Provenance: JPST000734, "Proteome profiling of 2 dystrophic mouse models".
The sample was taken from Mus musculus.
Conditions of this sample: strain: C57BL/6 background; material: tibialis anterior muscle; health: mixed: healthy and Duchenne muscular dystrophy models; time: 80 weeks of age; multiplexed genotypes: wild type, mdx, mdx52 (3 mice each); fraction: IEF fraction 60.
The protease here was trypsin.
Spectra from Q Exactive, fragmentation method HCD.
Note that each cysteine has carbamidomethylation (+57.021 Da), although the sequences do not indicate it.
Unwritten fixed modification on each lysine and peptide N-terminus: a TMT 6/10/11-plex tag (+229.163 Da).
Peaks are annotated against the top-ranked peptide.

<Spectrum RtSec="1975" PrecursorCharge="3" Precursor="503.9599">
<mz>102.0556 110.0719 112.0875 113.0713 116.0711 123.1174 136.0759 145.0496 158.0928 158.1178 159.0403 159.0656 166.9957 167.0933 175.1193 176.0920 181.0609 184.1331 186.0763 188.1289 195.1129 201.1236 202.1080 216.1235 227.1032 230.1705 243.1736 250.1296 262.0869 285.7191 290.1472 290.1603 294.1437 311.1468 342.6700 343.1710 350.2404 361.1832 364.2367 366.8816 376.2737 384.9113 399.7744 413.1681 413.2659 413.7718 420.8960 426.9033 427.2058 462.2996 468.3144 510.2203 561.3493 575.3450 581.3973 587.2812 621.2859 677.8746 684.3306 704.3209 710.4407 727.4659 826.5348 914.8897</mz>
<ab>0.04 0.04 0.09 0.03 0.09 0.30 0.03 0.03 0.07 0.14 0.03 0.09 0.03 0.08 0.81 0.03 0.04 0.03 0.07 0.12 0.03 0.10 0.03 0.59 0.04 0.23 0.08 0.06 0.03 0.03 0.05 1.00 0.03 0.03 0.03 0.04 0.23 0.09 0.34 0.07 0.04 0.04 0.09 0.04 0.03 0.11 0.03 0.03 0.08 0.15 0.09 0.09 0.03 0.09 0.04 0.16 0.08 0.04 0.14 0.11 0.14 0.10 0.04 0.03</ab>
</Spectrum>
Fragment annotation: 175.1193: y1 +R; 290.1472: y2 +D; 361.1832: y3 +A; 587.2812: y5 +PE; 294.1437: y5^2+; 684.3306: y6 +P; 342.6700: y6^2+; 243.1736: b2^2+ +VR; 727.4659: b4 +LE; 364.2367: b4^2+; 826.5348: b5 +V; 413.7718: b5^2+; 462.2996: b6^2+ +P; 575.3450: b8^2+ +PE; 158.0928: y1-NH3; 343.1710: y3-H2O; 468.3144: b2-NH3; 581.3973: b3-NH3; 710.4407: b4-NH3; 413.1681: PEAD internal; 510.2203: PPEAD internal; 102.0556: Imm-E; 112.0875: Imm-R-NH3; 230.1705: tag ion
Suggested sequence: VRLEVPPEADR - 99%
Mods: only the fixed ones
Calculated monoisotopic mass: 1508.8514 Da
Mass error: +4.3 ppm
Cleavages seen: 7 of 10
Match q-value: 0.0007
Precursor neutral mass: 1508.858 Da
Order taken from the database: V1-R2, L3-E4, P7-E8